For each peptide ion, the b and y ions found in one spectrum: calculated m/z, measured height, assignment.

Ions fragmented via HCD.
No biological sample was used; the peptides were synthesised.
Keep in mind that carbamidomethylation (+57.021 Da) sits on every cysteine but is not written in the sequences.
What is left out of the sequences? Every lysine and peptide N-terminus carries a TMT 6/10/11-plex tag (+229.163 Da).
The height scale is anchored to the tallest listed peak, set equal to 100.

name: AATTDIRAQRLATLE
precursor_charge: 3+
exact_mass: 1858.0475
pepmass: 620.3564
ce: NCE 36
peak_mz: [148.060,261.145,301.207,372.244,473.292,479.780,529.309,574.340,585.851,689.367,901.510]
h: [4,4,5,4,3,1,1,2,100,49,3]
annotation: ["y1","y2","b1","b2","b3","b7 2+","y9 2+","b4","y10 2+","b5","y8"]

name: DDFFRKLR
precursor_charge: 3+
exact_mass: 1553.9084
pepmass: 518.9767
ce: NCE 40
peak_mz: [175.119,288.203,323.234,345.197,401.285,455.735,460.224,474.819,548.353,605.867,607.292,634.364,645.461,754.361]
h: [71,8,2,51,5,6,100,4,70,28,22,7,6,6]
annotation: ["y1","y2","y3 2+","b1","y4 2+","b5 2+","b2","y5 2+","y6 2+","y7 2+","b3","b6 2+","y3","b4"]

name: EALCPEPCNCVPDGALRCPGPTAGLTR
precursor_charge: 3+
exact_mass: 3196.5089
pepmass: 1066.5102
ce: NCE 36
peak_mz: [175.119,276.167,358.208,359.213,430.250,446.272,517.309,543.334,593.311,618.357,703.365,713.883,715.410,771.396,772.431,800.417,819.923,869.484,929.460,949.472,1006.494,1029.515,1085.008,1135.035,1165.023,1186.543,1199.557,1248.083,1300.586,1328.098,1376.629,1384.640,1426.758,1460.617,1512.206,1559.685,1771.765]
h: [10,2,1,16,23,2,2,25,2,1,37,100,2,1,1,2,10,19,40,4,4,10,2,37,2,2,2,36,3,13,1,8,12,3,3,3,5]
annotation: ["y1","y2","y7 2+","b1","b2","y4","y5","b3","y11 2+","y6","b4","y14 2+","y7","y15 2+","y8","b5","y16 2+","y9","b6","y18 2+","y19 2+","y10","b17 2+","y21 2+","b18 2+","b8","y22 2+","y23 2+","b9","y24 2+","b23 2+","y25 2+","y14","b10","b26 2+","b11","b13"]

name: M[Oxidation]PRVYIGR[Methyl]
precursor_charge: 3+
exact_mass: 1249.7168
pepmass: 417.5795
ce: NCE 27
peak_mz: [189.135,246.156,261.655,315.683,359.240,377.206,389.240,437.767,503.291,522.303,531.802,621.372]
h: [53,41,10,24,67,45,17,59,14,100,40,58]
annotation: ["y1","y2","y4 2+","b3 2+","y3","b1","y6 2+","y7 2+","b6 2+","y4","b7 2+","y5"]

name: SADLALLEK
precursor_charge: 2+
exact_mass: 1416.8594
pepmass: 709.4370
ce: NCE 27
peak_mz: [317.202,376.276,388.239,503.266,505.318,515.821,616.350,618.402,687.387,731.486,800.472,802.524,913.556,915.608,1030.635,1101.672]
h: [20,57,15,100,29,4,19,24,20,12,14,10,7,22,3,2]
annotation: ["b1","y1","b2","b3","y2","y7 2+","b4","y3","b5","y4","b6","y5","b7","y6","y7","y8"]

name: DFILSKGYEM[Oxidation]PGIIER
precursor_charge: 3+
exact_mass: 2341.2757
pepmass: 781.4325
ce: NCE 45
peak_mz: [175.119,304.162,345.197,417.246,492.266,530.330,581.865,587.351,605.350,610.376,684.404,691.908,718.434,756.429,805.466,829.947,878.473,1511.851]
h: [82,9,100,7,86,5,13,7,66,20,41,19,33,38,16,2,4,1]
annotation: ["y1","y2","b1","y3","b2","y4","b6 2+","y5","b3","b7 2+","y6","b8 2+","b4","b9 2+","b5","b10 2+","b11 2+","b9"]

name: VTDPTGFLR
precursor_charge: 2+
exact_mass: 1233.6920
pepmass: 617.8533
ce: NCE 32
peak_mz: [175.119,329.239,430.286,545.313,690.393,743.414,800.435,805.420,906.468,947.504,1060.588]
h: [9,7,2,80,100,2,9,2,9,9,5]
annotation: ["y1","b1","b2","b3","y6","b5","b6","y7","y8","b7","b8"]

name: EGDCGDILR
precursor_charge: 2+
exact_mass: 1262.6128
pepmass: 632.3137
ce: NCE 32
peak_mz: [175.119,288.203,359.213,401.287,416.234,516.314,531.261,573.336,691.292,733.366,748.313,848.393,863.340,905.415,976.424,1089.508]
h: [45,4,13,75,2,1,52,3,3,49,3,2,100,16,31,19]
annotation: ["y1","y2","b1","y3","b2","y4","b3","y5","b4","y6","b5","y7","b6","y8","b7","b8"]

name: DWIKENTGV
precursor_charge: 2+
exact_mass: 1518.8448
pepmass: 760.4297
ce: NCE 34
peak_mz: [118.086,175.108,276.155,345.197,501.313,531.276,565.834,622.856,644.361,673.379,701.890,876.499,989.583,1001.618,1130.661,1175.662]
h: [1,3,3,100,17,39,23,30,20,13,11,13,5,2,1,9]
annotation: ["y1","y2","y3","b1","b4 2+","b2","b5 2+","b6 2+","b3","b7 2+","b8 2+","y6","y7","b4","b5","y8"]